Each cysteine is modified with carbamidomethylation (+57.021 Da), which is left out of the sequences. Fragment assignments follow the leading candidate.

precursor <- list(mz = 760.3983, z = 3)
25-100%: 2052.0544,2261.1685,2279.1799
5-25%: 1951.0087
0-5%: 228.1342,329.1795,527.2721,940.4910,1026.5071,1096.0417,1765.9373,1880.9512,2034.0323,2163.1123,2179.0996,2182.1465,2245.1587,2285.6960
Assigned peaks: 228.1342 = b(2), 329.1795 = b(3), 527.2721 = y(4), 940.4910 = y(15)^2, 1026.5071 = y(17)^2, 1765.9373 = y(14), 1880.9512 = b(16), 1951.0087 = y(16), 2034.0323 = y(17)-18, 2052.0544 = y(17), 2163.1123 = y(18)-17, 2279.1799 = parent
Leading candidate: VQTANEVK[hydroxyisobutyryl]QAVEQQIQSHR
Reliability: 35%
Measured neutral mass: 2278.173 Da

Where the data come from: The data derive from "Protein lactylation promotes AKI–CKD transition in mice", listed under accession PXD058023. The origin of the sample is Mus musculus. Sample details: material: kidney. The sample was digested using trypsin. Tandem mass spectra were obtained on timsTOF Pro. Peaks come from MaxQuant's processed lists, in which most multiply charged fragments are given as 1+.